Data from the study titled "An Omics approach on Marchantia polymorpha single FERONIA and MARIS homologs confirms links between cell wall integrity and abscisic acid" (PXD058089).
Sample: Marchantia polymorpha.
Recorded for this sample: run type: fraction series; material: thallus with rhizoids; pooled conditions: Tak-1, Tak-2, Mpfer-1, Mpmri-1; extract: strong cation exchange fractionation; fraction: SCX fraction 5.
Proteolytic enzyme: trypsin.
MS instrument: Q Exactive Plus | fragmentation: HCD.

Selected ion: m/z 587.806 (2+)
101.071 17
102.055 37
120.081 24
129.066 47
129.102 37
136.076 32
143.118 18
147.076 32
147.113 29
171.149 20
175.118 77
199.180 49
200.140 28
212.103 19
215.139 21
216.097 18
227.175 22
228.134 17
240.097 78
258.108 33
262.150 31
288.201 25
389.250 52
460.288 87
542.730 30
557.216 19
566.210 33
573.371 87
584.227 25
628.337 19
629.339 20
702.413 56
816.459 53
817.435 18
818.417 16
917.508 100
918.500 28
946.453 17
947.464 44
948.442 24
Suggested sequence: EQTNELATLR, firm
Modifications: none
Calculated monoisotopic mass: 1173.5990 Da
Intensity explained: 53%
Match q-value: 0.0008
Measured neutral mass: 1173.597 Da
Fragment ions: Q immonium at 101.071 | a1 at 102.055 | y1 at 175.118 | internal TL at 215.139 | internal TN at 216.097 | b2-H2O at 240.097 | b2 at 258.108 | y2 at 288.201 | y3 at 389.250 | y4 at 460.288 | y5 at 573.371 | b5-H2O at 584.227 | y6 at 702.413 | y7 at 816.459 | y8 at 917.508